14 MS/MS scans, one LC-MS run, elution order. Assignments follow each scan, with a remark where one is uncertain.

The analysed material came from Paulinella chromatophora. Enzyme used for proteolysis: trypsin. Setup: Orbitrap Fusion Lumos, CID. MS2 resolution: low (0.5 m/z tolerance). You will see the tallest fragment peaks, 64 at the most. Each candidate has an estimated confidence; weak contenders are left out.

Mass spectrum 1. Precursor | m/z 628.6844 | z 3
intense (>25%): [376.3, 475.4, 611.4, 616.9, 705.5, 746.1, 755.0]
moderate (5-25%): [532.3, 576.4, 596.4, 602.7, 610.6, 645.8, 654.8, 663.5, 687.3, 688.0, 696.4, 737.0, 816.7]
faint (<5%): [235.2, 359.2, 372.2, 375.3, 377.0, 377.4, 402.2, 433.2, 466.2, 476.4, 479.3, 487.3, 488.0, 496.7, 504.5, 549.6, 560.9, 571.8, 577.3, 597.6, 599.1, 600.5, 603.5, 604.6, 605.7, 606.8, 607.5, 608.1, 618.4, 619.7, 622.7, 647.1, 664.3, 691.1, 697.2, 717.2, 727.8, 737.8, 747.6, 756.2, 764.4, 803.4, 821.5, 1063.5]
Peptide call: HPVVAVTGSSGAGTSTVK[TMT6plex]
Conf.: 99%
Elemental formula: C78[13C]4H139N22[15N]O27
Calculated mass: 1883.0315 Da
Fragment assignments:
mz,ion
376.3,y1
475.4,y2
576.4,y3
663.5,y4
764.4,y5
821.5,y6
235.2,b2
496.7,b11++
1063.5,b12
532.3,b12++
560.9,b13++
611.4,b14++
654.8,b15++
705.5,b16++
755.0,b17++
645.8,b15-H2O++
696.4,b16-H2O++
746.1,b17-H2O++
476.4,y2 iso1
577.3,y3 iso1
664.3,y4 iso1

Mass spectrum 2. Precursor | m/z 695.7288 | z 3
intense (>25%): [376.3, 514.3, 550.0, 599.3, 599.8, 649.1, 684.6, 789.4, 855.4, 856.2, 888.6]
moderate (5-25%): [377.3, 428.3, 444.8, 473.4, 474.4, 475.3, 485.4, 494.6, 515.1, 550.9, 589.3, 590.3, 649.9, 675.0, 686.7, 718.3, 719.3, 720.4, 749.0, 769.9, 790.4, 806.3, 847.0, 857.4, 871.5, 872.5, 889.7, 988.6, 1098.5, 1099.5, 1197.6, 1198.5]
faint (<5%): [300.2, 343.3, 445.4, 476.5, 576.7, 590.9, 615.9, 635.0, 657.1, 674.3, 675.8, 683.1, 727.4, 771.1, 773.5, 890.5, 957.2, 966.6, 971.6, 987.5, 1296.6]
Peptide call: [TMT6plex]-IAQNAGAN[Deamidated]GAVVAENVK[TMT6plex]
Conf.: 70%
Runners-up: [TMT6plex]-IAQN[Deamidated]AGANGAVVAENVK[TMT6plex] (10%)
The peaks do not settle the modification site.
Fragment assignments, taking the likeliest candidate:
mz,ion
376.3,y1
475.3,y2
589.3,y3
718.3,y4
789.4,y5
888.6,y6
444.8,y6++
987.5,y7
615.9,y10++
343.3,b1
727.4,b5
1098.5,b10
550.0,b10++
1197.6,b11
599.3,b11++
1296.6,b12
649.1,b12++
684.6,b13++
749.0,b14++
514.3,a3 or b9++
855.4,b7 or b16++
377.3,y1 iso1
476.5,y2 iso1
719.3,y4 iso1
790.4,y5 iso1
889.7,y6 iso1
1099.5,b10 iso1
1198.5,b11 iso1

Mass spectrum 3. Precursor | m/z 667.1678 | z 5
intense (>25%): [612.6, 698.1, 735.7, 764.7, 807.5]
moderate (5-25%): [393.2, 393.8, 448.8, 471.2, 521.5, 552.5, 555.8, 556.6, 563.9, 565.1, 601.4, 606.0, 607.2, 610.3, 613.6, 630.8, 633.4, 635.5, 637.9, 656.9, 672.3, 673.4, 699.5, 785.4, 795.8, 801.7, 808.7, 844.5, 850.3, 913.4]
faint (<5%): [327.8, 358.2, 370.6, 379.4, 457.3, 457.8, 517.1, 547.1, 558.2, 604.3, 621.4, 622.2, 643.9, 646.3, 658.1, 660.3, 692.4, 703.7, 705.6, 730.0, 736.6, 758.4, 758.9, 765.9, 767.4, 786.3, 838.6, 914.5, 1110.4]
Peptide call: [TMT6plex]-QISNLQQSISDAEQRGEN[Deamidated]ALK[TMT6plex]DAK[TMT6plex]
Conf.: 55%
Runners-up: [TMT6plex]-QISN[Deamidated]LQQSISDAEQRGENALK[TMT6plex]DAK[TMT6plex] (20%); [TMT6plex]-QISNLQ[Deamidated]QSISDAEQRGENALK[TMT6plex]DAK[TMT6plex] (5%)
The peaks do not settle the modification site.
Fragment assignments, taking the likeliest candidate:
mz,ion
552.5,y6++
698.1,y15+++
735.7,y16+++
764.7,y17+++
807.5,y18+++
471.2,b2
558.2,b3
672.3,b4
785.4,b5
393.2,b5++
913.4,b6
521.5,b7++
673.4,b4 iso1
786.3,b5 iso1
914.5,b6 iso1

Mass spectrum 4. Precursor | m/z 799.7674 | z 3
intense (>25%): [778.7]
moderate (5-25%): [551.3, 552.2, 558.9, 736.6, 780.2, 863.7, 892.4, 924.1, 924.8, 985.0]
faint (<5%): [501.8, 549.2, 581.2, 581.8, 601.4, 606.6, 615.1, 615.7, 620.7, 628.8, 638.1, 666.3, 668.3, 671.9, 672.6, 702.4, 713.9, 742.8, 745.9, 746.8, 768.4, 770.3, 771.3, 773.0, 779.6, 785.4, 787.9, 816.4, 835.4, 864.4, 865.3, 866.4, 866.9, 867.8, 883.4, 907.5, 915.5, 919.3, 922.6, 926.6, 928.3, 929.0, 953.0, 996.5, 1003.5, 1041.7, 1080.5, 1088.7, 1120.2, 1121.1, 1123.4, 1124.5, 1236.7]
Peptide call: [TMT6plex]-AEM[Oxidation]K[TMT6plex]NILSEIQN[Deamidated]GTFAR
Conf.: 30%
Fragment assignments:
mz,ion
551.3,y5
907.5,y8
745.9,b9++
924.1,b12++
549.2,a3
552.2,y5 iso1

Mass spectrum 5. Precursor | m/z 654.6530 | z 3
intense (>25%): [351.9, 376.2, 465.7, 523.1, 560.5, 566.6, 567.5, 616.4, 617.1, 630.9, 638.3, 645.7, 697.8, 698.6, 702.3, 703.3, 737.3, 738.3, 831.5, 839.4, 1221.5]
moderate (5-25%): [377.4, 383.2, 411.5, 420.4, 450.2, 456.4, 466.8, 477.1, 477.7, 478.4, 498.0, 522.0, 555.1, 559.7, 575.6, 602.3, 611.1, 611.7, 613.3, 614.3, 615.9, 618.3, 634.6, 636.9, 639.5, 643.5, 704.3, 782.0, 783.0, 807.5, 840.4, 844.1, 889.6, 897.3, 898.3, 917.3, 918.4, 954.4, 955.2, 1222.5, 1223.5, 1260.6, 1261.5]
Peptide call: no reliable match

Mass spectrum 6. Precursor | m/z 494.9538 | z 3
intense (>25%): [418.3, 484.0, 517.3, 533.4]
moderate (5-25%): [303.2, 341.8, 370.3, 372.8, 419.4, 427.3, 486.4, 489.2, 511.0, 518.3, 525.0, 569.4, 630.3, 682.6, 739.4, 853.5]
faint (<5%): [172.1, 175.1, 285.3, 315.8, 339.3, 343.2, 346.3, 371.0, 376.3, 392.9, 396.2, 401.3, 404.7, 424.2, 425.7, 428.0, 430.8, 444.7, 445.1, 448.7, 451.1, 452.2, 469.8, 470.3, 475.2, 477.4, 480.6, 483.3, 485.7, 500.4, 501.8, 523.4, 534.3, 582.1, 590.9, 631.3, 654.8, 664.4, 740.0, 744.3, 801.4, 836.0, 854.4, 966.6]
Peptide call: [TMT6plex]-LPELGNLVN[Deamidated]QR
Conf.: 95%
Elemental formula: C62[13C]4H112N17[15N]O20
Calculated mass: 1481.8405 Da
Fragment assignments:
mz,ion
303.2,y2
418.3,y3
517.3,y4
630.3,y5
315.8,y5++
744.3,y6
372.8,y6++
801.4,y7
569.4,b3
739.4,b5
370.3,b5++
853.5,b6
427.3,b6++
966.6,b7
484.0,b7++
533.4,b8++
654.8,b10++
419.4,y3 iso1
518.3,y4 iso1
631.3,y5 iso1
854.4,b6 iso1

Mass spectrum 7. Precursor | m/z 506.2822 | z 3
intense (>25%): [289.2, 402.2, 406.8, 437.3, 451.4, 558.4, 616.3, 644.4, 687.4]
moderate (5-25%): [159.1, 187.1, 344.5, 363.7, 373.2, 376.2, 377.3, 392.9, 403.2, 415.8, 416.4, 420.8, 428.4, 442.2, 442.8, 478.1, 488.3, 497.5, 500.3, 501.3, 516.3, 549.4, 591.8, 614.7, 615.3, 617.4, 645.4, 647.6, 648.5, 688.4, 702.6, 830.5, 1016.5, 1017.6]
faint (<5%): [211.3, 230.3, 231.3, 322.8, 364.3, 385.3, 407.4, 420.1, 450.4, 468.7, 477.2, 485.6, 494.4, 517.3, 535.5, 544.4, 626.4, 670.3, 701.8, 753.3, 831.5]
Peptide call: [TMT6plex]-VVN[Deamidated]TWADVLNR
Conf.: 95%
Elemental formula: C65[13C]4H110N17[15N]O20
Calculated mass: 1515.8248 Da
Fragment assignments:
mz,ion
289.2,y2
402.2,y3
501.3,y4
616.3,y5
687.4,y6
344.5,y6++
437.3,y7++
644.4,b4
830.5,b5
415.8,b5++
451.4,b6++
1016.5,b7
558.4,b8++
614.7,b9++
385.3,y3-NH3
626.4,b4-H2O
406.8,b5-H2O++
442.2,b6-H2O++
549.4,b8-H2O++
428.4,b2 or y7-H2O++
159.1,immonium W
403.2,y3 iso1
617.4,y5 iso1
645.4,b4 iso1
688.4,y6 iso1
831.5,b5 iso1
1017.6,b7 iso1

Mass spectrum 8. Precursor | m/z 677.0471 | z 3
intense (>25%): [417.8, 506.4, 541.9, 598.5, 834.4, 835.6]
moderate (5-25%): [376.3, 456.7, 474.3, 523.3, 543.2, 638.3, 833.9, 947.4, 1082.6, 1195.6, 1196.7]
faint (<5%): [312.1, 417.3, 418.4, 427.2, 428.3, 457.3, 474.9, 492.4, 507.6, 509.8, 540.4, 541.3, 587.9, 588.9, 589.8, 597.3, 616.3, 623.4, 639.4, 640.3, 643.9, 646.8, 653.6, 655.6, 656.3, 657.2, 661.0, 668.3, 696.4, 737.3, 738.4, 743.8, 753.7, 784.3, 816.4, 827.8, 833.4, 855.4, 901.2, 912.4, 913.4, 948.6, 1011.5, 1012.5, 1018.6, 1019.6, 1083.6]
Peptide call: TQQNALQAGVALPVDFK[TMT6plex]
Conf.: 99%
Elemental formula: C88[13C]4H150N23[15N]O27
Calculated mass: 2028.1207 Da
Fragment assignments:
mz,ion
376.3,y1
523.3,y2
638.3,y3
737.3,y4
834.4,y5
417.8,y5++
947.4,y6
474.3,y6++
1018.6,y7
587.9,y9++
623.4,y10++
543.2,b5
656.3,b6
784.3,b7
855.4,b8
912.4,b9
456.7,b9++
1011.5,b10
506.4,b10++
1082.6,b11
541.9,b11++
1195.6,b12
598.5,b12++
646.8,b13++
639.4,y3 iso1
657.2,b6 iso1
738.4,y4 iso1
835.6,y5 iso1
913.4,b9 iso1
948.6,y6 iso1
1012.5,b10 iso1
1019.6,y7 iso1
1083.6,b11 iso1
1196.7,b12 iso1

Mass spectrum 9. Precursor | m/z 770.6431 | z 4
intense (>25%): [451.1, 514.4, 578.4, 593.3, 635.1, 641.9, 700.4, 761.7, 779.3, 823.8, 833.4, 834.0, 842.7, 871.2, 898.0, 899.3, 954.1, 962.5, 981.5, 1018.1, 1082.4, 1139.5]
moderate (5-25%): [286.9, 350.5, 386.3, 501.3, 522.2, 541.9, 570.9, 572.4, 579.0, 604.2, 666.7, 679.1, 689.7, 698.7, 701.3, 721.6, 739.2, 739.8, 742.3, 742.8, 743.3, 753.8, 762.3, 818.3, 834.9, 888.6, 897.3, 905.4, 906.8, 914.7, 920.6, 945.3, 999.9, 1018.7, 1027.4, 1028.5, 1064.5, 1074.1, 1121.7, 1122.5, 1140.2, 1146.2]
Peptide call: [TMT6plex]-AEAAQAQQQLQSTVGSLGTN[Deamidated]SSVAAFER
Conf.: 95%
Elemental formula: C126[13C]4H212N37[15N]O48
Calculated mass: 3078.5421 Da
Fragment assignments:
mz,ion
451.1,y3
522.2,y4
593.3,y5
779.3,y7
981.5,y9
1082.4,y10
541.9,y10++
1139.5,y11
698.7,y14++
906.8,y18++
501.3,b3
572.4,b4
700.4,b5
871.2,b15++
914.7,b16++
762.3,y7-NH3
905.4,b16-H2O++
833.4,b14-H2O++ or y17-H2O++
842.7,y17++ or b14++
1027.4,b8 or y20++
701.3,b5 iso1

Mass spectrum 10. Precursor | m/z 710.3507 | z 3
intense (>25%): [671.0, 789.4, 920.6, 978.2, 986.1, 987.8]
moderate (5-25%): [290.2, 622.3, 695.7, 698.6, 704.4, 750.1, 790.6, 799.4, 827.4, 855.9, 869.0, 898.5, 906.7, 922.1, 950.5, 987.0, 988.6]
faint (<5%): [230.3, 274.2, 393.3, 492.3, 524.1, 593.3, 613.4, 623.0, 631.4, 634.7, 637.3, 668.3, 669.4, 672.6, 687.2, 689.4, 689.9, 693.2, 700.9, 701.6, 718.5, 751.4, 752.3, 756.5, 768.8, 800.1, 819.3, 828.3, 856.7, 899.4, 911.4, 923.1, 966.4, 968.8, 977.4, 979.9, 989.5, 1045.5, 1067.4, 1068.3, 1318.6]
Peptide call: [TMT6plex]-YVTYAAFTGDASVLEDR + a sodium ion in place of a proton (+21.982 Da) (site open)
Conf.: 40%
Fragment assignments:
mz,ion
290.2,y2
631.4,y5
789.4,y7
768.8,y14++
819.3,y15++
869.0,y16++
393.3,b1
756.5,b4
827.4,b5
898.5,b6
671.0,b10++
750.1,b12++
855.9,b14++
920.6,b15++
978.2,b16++
613.4,y5-H2O
966.4,y9-NH3
911.4,b15-H2O++
704.4,p-H2O+++
828.3,b5 iso1
899.4,b6 iso1

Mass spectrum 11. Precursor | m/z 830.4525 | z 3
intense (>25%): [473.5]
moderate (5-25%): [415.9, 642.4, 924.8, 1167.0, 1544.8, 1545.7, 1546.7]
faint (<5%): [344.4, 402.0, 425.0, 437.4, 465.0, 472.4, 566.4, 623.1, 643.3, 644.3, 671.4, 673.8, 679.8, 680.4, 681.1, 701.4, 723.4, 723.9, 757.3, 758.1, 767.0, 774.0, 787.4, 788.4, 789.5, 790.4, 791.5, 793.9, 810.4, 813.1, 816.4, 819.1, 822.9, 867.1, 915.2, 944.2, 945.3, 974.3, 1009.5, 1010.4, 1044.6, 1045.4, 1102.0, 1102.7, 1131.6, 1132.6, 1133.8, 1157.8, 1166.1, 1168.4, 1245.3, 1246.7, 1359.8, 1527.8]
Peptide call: [TMT6plex]-NK[TMT6plex]ENWLN[Deamidated]SSEADVAALIR
Conf.: 60%
Runners-up: [TMT6plex]-NK[TMT6plex]EN[Deamidated]WLNSSEADVAALIR (35%)
The peaks do not settle the modification site.
Fragment assignments, taking the likeliest candidate:
mz,ion
472.4,y4
642.4,y6
1044.6,y10
1131.6,y11
566.4,y11++
1246.7,y12
1359.8,y13
680.4,y13++
1545.7,y14
415.9,b3++
723.4,b8++
924.8,b12++
1009.5,b14++
643.3,y6 iso1
1132.6,y11 iso1
1546.7,y14 iso1

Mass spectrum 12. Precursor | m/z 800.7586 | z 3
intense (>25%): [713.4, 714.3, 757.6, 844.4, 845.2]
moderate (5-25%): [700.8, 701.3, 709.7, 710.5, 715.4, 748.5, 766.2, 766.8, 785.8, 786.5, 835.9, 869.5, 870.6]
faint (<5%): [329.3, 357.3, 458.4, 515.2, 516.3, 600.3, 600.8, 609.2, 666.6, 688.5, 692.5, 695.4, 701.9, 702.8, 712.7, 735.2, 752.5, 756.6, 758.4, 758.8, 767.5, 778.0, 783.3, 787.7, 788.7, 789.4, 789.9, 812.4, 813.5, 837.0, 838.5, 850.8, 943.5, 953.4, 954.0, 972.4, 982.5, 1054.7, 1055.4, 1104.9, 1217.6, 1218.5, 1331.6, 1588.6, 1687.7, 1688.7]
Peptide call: [TMT6plex]-VLN[Ammonia-loss]GLEDTYNSLGVPTGPSVR
Conf.: 70%
Fragment assignments:
mz,ion
458.4,y4
515.2,y5
713.4,y7
812.4,y8
869.5,y9
329.3,b1
838.5,b6
953.4,b7
1217.6,b9
1331.6,b10
709.7,b11++
766.8,b12++
844.4,b14++
695.4,y7-H2O
700.8,b11-H2O++
757.6,b12-H2O++
785.8,b13-H2O++
714.3,y7 iso1
813.5,y8 iso1
870.6,y9 iso1
1218.5,b9 iso1

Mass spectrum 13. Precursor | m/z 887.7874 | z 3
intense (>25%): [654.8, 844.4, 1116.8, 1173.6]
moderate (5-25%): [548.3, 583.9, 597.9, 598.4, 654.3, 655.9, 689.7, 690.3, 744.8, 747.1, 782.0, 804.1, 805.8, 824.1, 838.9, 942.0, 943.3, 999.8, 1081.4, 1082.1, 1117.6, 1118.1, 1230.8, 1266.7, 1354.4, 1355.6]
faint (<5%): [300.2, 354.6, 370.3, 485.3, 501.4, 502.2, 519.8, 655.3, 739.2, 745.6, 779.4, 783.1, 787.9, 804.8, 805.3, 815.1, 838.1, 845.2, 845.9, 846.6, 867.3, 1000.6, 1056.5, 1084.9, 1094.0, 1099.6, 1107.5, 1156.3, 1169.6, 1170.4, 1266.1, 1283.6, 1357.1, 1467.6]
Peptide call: [TMT6plex]-ANHGVSGDAGVIANNYIDYAINAL
Conf.: 99%
Elemental formula: C114[13C]4H182N31[15N]O38
Calculated mass: 2660.3397 Da
Fragment assignments:
mz,ion
501.4,y5
779.4,y7
1169.6,y10
1283.6,y11
1354.4,y12
1467.6,y13
519.8,b9++
548.3,b10++
597.9,b11++
654.8,b12++
689.7,b13++
747.1,b14++
804.1,b15++
942.0,b17++
999.8,b18++
1081.4,b19++
1116.8,b20++
1173.6,b21++
300.2,y3-NH3
1266.7,y11-NH3
1355.6,y12 iso1

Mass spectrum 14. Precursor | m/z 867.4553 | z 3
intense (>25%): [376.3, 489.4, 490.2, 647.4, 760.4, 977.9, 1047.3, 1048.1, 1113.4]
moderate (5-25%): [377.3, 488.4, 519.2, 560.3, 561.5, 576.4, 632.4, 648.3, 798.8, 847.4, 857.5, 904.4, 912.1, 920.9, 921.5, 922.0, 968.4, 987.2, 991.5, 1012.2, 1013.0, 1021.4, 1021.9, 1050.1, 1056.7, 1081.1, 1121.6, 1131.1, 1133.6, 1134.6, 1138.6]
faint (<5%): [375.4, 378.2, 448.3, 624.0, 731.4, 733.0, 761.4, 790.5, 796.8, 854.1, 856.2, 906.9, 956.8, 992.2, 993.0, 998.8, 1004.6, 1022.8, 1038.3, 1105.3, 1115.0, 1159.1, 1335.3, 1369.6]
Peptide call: [TMT6plex]-FAALQSGSFN[Deamidated]DVEDELSALK[TMT6plex]
Conf.: 90%
Elemental formula: C110[13C]8H184N24[15N]2O39
Calculated mass: 2599.3423 Da
Fragment assignments:
mz,ion
376.3,y1
489.4,y2
560.3,y3
647.4,y4
1004.6,y7
1133.6,y8
448.3,b2
519.2,b3
632.4,b4
904.4,b7
991.5,b8
1138.6,b9
798.8,b13++
977.9,b16++
1021.4,b17++
1056.7,b18++
1113.4,b19++
1121.6,b9-NH3
968.4,b16-H2O++
1047.3,b18-H2O++
760.4,y5 or b5
847.4,b6 or b14-H2O++
920.9,y15++ or b15++
377.3,y1 iso1
490.2,y2 iso1
648.3,y4 iso1
1134.6,y8 iso1